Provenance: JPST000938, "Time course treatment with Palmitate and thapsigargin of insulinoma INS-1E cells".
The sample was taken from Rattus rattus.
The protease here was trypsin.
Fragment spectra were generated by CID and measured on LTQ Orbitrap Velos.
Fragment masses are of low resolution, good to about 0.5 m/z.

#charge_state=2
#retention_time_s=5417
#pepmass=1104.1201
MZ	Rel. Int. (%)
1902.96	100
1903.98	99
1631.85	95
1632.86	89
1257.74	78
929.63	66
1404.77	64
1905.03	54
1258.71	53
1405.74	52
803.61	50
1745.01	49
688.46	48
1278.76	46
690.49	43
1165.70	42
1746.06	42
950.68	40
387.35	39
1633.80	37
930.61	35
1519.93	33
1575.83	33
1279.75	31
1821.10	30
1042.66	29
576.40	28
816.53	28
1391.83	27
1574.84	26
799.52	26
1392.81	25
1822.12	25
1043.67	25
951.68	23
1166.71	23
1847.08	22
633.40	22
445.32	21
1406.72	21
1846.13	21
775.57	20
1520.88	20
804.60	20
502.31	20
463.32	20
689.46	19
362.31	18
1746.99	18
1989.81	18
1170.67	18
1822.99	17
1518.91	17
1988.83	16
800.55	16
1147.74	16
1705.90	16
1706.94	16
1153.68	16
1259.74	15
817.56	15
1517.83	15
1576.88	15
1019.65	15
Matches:
#1 [+304.2054]-GTLGGLFSQILQGEDIVR (secure, 99%)
Modifications: an iTRAQ 8-plex tag on the N-terminus
Formula: C91[13C]7H163N26[15N]O30
Theoretical neutral mass: 2206.2264 Da
Precursor mass error: -0.4 ppm
Observed mass: 2206.226 Da
Residues whose order the peaks leave open: G13-E14, I16-R18
Annotated peaks: y3 (387.35) | y4 (502.31) | y6 (688.46) | y7 (816.53) | y8 (929.63) | y9 (1042.66) | y10 (1170.67) | y11 (1257.74) | y12 (1404.77) | y13 (1517.83) | y14 (1574.84) | y15 (1631.85) | y16 (1745.01) | y17 (1846.13) | b1 (362.31) | b2 (463.32) | b3 (576.40) | b4 (633.40) | b5 (690.49) | b6 (803.61) | b7 (950.68) | b9 (1165.70) | b10 (1278.76) | b11 (1391.83) | b12 (1519.93) | b14 (1705.90) | b15 (1821.10) | y7-NH3 (799.52) | y10-NH3 (1153.68) | b2-H2O (445.32) | b8-H2O (1019.65) | b9-H2O (1147.74) | a6 (775.57) | y6 13C (689.46) | y7-NH3 13C (800.55) | b6 13C (804.60) | y7 13C (817.56) | y8 13C (930.61) | b7 13C (951.68) | y9 13C (1043.67) | b9 13C (1166.71) | y11 13C (1258.71) | b10 13C (1279.75) | b11 13C (1392.81) | y12 13C (1405.74) | y13 13C (1518.91) | b12 13C (1520.88) | y15 13C (1632.86) | b14 13C (1706.94) | y16 13C (1746.06) | b15 13C (1822.12) | y17 13C (1847.08)